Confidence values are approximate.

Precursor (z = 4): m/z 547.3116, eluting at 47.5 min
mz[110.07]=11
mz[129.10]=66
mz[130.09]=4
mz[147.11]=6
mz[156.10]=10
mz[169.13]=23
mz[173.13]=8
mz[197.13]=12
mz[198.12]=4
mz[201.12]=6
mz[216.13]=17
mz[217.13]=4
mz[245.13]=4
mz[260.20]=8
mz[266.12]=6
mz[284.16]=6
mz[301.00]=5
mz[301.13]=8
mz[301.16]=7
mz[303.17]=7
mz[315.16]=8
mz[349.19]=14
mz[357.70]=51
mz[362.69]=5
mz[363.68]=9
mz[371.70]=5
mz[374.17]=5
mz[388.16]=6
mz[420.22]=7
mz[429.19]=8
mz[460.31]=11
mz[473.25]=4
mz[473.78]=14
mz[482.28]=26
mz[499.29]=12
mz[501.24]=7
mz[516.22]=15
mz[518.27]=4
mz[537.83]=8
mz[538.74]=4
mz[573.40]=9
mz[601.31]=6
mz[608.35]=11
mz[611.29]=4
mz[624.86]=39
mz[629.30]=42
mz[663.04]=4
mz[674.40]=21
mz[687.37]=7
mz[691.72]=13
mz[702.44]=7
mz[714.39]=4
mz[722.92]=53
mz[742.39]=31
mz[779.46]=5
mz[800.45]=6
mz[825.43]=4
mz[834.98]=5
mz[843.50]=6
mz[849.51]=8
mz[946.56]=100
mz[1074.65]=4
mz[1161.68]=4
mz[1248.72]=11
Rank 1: LSYHQLPVSSKPFEIK[Lactyl]LK
Confidence in the match: very likely, 90%
Also possible: none
Formula: C103H164N24O28
Calculated monoisotopic mass: 2185.2147 Da
Precursor mass error: +1.2 ppm
Cleavages seen: 17 of 17
What each peak is: [(110.07, "imm(H)"), (129.10, "y1-H2O"), (130.09, "y1-NH3"), (147.11, "y1"), (169.13, "int PV-CO"), (173.13, "a2"), (197.13, "int PV"), (198.12, "int SK-H2O"), (201.12, "b2"), (216.13, "int SK"), (217.13, "int PF-CO"), (245.13, "int PF"), (260.20, "y2"), (266.12, "int HQ"), (284.16, "int PVS"), (301.13, "int YH"), (303.17, "int SSK"), (315.16, "b5++"), (362.69, "b6-H2O++"), (371.70, "b6++"), (374.17, "int PFE"), (388.16, "int SYH"), (420.22, "b7++"), (429.19, "int YHQ"), (460.31, "y3"), (473.25, "a4"), (473.78, "y7++"), (482.28, "y12+++"), (499.29, "int PVSSK"), (501.24, "b4"), (516.22, "int SYHQ"), (537.83, "y8++"), (573.40, "y4"), (601.31, "a5"), (608.35, "y15+++"), (611.29, "b5-H2O"), (624.86, "y10++"), (629.30, "b5"), (674.40, "y11++"), (687.37, "int PFEIK[Lactyl]"), (691.72, "y17+++"), (702.44, "y5"), (714.39, "a6"), (722.92, "y12++"), (742.39, "b6"), (779.46, "y13++"), (800.45, "int PFEIK[Lactyl]L"), (834.98, "y14-NH3++"), (843.50, "y14++"), (849.51, "y6"), (946.56, "y7"), (1074.65, "y8"), (1161.68, "y9"), (1248.72, "y10")]

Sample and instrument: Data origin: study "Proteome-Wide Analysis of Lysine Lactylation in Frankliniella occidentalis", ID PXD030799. Derived from Frankliniella sp. BIOUG14947-G11. Recorded for this sample: material: whole insect; extract: anti-lactyllysine immunoaffinity enrichment. Peptides were generated by digestion with trypsin. Instrument = Q Exactive HF; fragmentation = HCD.